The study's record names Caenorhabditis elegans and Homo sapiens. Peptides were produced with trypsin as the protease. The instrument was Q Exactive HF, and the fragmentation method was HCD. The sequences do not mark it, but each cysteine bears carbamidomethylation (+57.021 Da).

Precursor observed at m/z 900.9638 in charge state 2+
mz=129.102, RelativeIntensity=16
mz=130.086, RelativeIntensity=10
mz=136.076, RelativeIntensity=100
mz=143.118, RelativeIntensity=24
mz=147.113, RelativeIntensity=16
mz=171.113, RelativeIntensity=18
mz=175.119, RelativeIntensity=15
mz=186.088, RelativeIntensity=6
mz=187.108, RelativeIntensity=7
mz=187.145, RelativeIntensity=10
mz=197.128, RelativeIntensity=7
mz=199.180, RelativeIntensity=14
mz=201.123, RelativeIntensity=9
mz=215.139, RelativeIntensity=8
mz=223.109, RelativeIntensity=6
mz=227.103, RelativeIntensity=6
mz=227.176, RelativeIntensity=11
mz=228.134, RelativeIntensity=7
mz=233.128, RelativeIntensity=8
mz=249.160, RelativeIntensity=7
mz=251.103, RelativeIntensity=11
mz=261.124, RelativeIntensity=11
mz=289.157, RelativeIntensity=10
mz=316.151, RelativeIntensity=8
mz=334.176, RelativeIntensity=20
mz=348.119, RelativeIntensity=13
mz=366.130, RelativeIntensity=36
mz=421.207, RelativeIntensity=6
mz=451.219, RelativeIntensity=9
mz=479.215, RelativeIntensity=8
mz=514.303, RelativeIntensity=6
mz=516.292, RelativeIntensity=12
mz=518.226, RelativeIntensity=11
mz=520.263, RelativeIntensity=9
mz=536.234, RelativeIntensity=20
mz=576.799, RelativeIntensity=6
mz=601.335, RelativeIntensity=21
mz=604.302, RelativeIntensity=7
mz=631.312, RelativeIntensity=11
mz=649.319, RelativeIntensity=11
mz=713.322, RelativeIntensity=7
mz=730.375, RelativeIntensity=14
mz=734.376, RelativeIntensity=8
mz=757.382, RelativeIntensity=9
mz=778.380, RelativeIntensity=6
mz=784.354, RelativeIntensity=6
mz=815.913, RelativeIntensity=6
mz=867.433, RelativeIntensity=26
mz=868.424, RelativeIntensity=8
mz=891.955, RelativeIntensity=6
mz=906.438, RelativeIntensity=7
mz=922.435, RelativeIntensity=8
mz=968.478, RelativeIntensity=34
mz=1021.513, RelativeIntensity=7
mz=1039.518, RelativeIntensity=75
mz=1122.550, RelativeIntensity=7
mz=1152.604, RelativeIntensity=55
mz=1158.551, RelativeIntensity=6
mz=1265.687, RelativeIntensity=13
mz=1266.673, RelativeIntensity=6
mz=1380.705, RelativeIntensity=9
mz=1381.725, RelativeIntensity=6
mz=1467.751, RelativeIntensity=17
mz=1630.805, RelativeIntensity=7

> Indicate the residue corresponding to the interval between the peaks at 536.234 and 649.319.
A gap of 113.085 fits leucine or isoleucine (L/I), residue mass 113.084.

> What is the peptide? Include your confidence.
GIYSDIIATHESRPEI (near certain, 99%)

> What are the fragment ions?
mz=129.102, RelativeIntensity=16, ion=unassigned
mz=130.086, RelativeIntensity=10, ion=unassigned
mz=136.076, RelativeIntensity=100, ion=Imm-Y
mz=143.118, RelativeIntensity=24, ion=a2
mz=147.113, RelativeIntensity=16, ion=unassigned
mz=171.113, RelativeIntensity=18, ion=b2
mz=175.119, RelativeIntensity=15, ion=unassigned
mz=186.088, RelativeIntensity=6, ion=unassigned
mz=187.108, RelativeIntensity=7, ion=unassigned
mz=187.145, RelativeIntensity=10, ion=unassigned
mz=197.128, RelativeIntensity=7, ion=unassigned
mz=199.180, RelativeIntensity=14, ion=II-CO internal
mz=201.123, RelativeIntensity=9, ion=unassigned
mz=215.139, RelativeIntensity=8, ion=unassigned
mz=223.109, RelativeIntensity=6, ion=YS-CO internal
mz=227.103, RelativeIntensity=6, ion=PE internal
mz=227.176, RelativeIntensity=11, ion=II internal
mz=228.134, RelativeIntensity=7, ion=unassigned
mz=233.128, RelativeIntensity=8, ion=unassigned
mz=249.160, RelativeIntensity=7, ion=unassigned
mz=251.103, RelativeIntensity=11, ion=YS internal
mz=261.124, RelativeIntensity=11, ion=unassigned
mz=289.157, RelativeIntensity=10, ion=unassigned
mz=316.151, RelativeIntensity=8, ion=SDI internal
mz=334.176, RelativeIntensity=20, ion=b3
mz=348.119, RelativeIntensity=13, ion=YSD-H2O internal
mz=366.130, RelativeIntensity=36, ion=YSD internal
mz=421.207, RelativeIntensity=6, ion=b4
mz=451.219, RelativeIntensity=9, ion=unassigned
mz=479.215, RelativeIntensity=8, ion=IYSD internal
mz=514.303, RelativeIntensity=6, ion=y4
mz=516.292, RelativeIntensity=12, ion=unassigned
mz=518.226, RelativeIntensity=11, ion=b5-H2O
mz=520.263, RelativeIntensity=9, ion=y9²⁺
mz=536.234, RelativeIntensity=20, ion=b5
mz=576.799, RelativeIntensity=6, ion=y10²⁺
mz=601.335, RelativeIntensity=21, ion=y5
mz=604.302, RelativeIntensity=7, ion=unassigned
mz=631.312, RelativeIntensity=11, ion=b6-H2O
mz=649.319, RelativeIntensity=11, ion=b6
mz=713.322, RelativeIntensity=7, ion=unassigned
mz=730.375, RelativeIntensity=14, ion=y6
mz=734.376, RelativeIntensity=8, ion=y13²⁺
mz=757.382, RelativeIntensity=9, ion=unassigned
mz=778.380, RelativeIntensity=6, ion=unassigned
mz=784.354, RelativeIntensity=6, ion=unassigned
mz=815.913, RelativeIntensity=6, ion=y14²⁺
mz=867.433, RelativeIntensity=26, ion=y7
mz=868.424, RelativeIntensity=8, ion=unassigned
mz=891.955, RelativeIntensity=6, ion=prec-H2O²⁺
mz=906.438, RelativeIntensity=7, ion=unassigned
mz=922.435, RelativeIntensity=8, ion=unassigned
mz=968.478, RelativeIntensity=34, ion=y8
mz=1021.513, RelativeIntensity=7, ion=y9-H2O
mz=1039.518, RelativeIntensity=75, ion=y9
mz=1122.550, RelativeIntensity=7, ion=unassigned
mz=1152.604, RelativeIntensity=55, ion=y10
mz=1158.551, RelativeIntensity=6, ion=unassigned
mz=1265.687, RelativeIntensity=13, ion=y11
mz=1266.673, RelativeIntensity=6, ion=unassigned
mz=1380.705, RelativeIntensity=9, ion=y12
mz=1381.725, RelativeIntensity=6, ion=unassigned
mz=1467.751, RelativeIntensity=17, ion=y13
mz=1630.805, RelativeIntensity=7, ion=y14

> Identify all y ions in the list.
y4, y5, y6, y7, y8, y9, y10, y11, y12, y13 and y14.